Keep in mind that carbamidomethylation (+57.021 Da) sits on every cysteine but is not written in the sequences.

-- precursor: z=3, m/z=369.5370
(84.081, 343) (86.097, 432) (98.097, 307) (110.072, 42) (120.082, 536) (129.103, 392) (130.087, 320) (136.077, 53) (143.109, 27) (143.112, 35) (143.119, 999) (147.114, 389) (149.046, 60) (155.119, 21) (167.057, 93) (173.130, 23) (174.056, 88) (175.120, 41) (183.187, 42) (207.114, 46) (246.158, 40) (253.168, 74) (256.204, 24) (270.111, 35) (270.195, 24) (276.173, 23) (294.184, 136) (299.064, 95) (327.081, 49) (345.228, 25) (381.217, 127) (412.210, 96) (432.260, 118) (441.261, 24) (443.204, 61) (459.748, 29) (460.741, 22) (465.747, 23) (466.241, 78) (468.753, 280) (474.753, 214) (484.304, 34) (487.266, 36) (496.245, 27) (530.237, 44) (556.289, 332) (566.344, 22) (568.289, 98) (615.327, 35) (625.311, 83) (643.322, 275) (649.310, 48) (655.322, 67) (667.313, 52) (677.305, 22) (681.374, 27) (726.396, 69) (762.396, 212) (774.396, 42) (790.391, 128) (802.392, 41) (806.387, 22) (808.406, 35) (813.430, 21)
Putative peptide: no peptide assigned

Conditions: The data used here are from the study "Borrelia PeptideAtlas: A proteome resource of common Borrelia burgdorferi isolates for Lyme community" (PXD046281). Organism of origin: Borreliella burgdorferi.